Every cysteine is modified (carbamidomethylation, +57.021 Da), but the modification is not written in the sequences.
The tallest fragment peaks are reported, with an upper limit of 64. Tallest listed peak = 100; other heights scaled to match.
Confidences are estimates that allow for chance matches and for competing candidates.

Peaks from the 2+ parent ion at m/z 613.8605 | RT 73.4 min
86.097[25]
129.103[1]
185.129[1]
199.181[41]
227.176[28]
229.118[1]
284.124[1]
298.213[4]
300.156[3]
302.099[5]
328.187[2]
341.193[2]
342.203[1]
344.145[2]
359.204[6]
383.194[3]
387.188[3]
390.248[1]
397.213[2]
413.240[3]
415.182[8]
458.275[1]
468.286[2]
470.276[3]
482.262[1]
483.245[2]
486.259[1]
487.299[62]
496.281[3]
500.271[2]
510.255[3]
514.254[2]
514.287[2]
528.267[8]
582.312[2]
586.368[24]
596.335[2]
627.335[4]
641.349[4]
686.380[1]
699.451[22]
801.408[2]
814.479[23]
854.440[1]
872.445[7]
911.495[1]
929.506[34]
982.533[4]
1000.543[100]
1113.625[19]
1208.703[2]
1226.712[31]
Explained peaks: y(3) +SRK = 390.248 | y(4) +P = 487.299 | y(5) +V = 586.368 | y(6) +L = 699.451 | y(7) +D = 814.479 | y(8) +D = 929.506 | y(9) +A = 1000.543 | y(10) +L = 1113.625 | b(2) +LL = 227.176 | b(3) +A = 298.213 | b(4) +D = 413.240 | b(5) +D = 528.267 | b(6) +L = 641.349 | y(1)-18 = 129.103 | y(4)-17 = 470.276 | y(8)-18 = 911.495 | y(9)-18 = 982.533 | b(5)-18 = 510.255 | a(2) = 199.181 | a(5) = 500.271 | p = 1226.712 | int(LA) = 185.129 | int(DL) = 229.118 | int(LAD) = 300.156 | int(ADD) = 302.099 | int(DLV) = 328.187 | int(PSR) = 341.193 | int(DDL) = 344.145 | int(LADD) = 415.182 | imm(L/I) = 86.097
Best match: LLADDLVPSRK
Reliability: 99%
Precursor error: +2.8 ppm | Order taken from the database: S9-K11

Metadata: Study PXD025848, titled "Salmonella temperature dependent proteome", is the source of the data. The analysed material came from Salmonella enterica subsp. enterica serovar Typhimurium str. 14028S. Sample details: strain: 14028s (NCTC 12023); genotype: wild type; material: whole cell lysate; treatment: growth temperature 20 °C; medium: LB medium. Enzyme used for proteolysis: trypsin. The experiment used Q Exactive as its mass spectrometer.